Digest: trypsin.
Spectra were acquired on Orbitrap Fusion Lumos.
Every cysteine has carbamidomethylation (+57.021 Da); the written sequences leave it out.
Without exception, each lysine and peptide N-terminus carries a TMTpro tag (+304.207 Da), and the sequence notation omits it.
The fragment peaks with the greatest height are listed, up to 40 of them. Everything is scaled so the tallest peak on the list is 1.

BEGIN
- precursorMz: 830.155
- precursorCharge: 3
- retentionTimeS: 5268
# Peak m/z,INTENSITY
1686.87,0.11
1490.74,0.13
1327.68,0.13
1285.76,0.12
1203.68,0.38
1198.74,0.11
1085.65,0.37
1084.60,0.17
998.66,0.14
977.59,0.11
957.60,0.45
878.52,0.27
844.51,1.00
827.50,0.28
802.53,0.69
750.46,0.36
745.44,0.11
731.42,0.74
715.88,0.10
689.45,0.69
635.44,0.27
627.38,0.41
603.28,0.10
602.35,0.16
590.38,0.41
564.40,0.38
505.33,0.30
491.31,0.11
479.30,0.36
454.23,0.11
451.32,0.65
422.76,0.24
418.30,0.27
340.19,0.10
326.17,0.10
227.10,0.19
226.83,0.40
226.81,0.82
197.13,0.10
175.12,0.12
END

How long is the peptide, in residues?
It has 17 residues.

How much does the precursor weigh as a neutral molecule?
In daltons, 2487.443, from (m/z − 1.00728) × 3.

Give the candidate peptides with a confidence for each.
ISPELLQISPEVQDALK (firm)

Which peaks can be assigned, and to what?
227.10 [int PE] | 326.17 [int PEV] | 340.19 [int PEL] | 418.30 [b1] | 451.32 [y1] | 454.23 [int PEVQ] | 505.33 [b2] | 564.40 [y2] | 602.35 [y8^2] | 635.44 [y3] | 731.42 [b4] | 750.46 [y4] | 844.51 [b5] | 878.52 [y5] | 957.60 [b6] | 977.59 [y6] | 1085.65 [b7] | 1198.74 [b8] | 1203.68 [y8] | 1285.76 [b9]

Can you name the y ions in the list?
y1, y2, y3, y4, y5, y6 and y8.

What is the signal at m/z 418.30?
The ion b1 accounts for m/z 418.30: the first residue (I), charge 1+.

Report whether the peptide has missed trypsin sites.
None were missed.